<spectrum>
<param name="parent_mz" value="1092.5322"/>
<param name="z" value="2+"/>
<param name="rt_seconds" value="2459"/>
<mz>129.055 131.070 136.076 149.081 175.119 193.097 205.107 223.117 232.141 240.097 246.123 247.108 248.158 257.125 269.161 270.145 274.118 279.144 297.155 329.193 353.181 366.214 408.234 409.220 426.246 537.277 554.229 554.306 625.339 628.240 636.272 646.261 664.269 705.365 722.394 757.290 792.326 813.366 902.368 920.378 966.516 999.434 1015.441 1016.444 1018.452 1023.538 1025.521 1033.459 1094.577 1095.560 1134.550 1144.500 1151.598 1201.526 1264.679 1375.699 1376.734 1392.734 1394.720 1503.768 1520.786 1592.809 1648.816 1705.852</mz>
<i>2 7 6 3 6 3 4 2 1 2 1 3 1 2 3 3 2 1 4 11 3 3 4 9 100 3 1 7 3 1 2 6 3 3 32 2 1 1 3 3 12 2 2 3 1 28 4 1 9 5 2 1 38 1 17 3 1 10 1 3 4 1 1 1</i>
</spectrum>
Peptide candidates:
* GYGSGGGGAQQLGAGPFPAQPPGR (very strong, 99%)
Modified residues: none; Chemical formula: C95H142N30O30; Error: -0.4 ppm; Matched intensity: 84%; Backbone bonds with an ion: 15 of 23; Source protein: Homeobox protein Hox-A10 (HOXA10, P31260); Protein positions: 225-248; Neutral mass: 2183.050 Da
Fragment annotation: y4 (426.246), y12 (1151.598), y7 (722.394), y10 (1023.538), y13 (1264.679), y9 (966.516), y3 (329.193), y14 (1392.734), y11 (1094.577), y4-NH3 (409.220), y5 (554.306), b9-H2O (646.261), y1 (175.119), Y immonium (136.076), y15 (1520.786), y4-H2O (408.234), int PAQ (297.155), y6 (625.339), y5-NH3 (537.277), b9 (664.269), b12-NH3 (1016.444), a2 (193.097), y14-NH3 (1375.699), y7-NH3 (705.365), b11-H2O (902.368), b11 (920.378), y15-NH3 (1503.768), y12-NH3 (1134.550), a9 (636.272), int QQ (257.125), b14-NH3 (1144.500), y2 (232.141), b12 (1033.459), y18 (1705.852), b15-NH3 (1201.526), b10 (792.326)

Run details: The sample was taken from Homo sapiens. Enzymatic digestion was performed using trypsin. Run on Q Exactive, fragmented with HCD.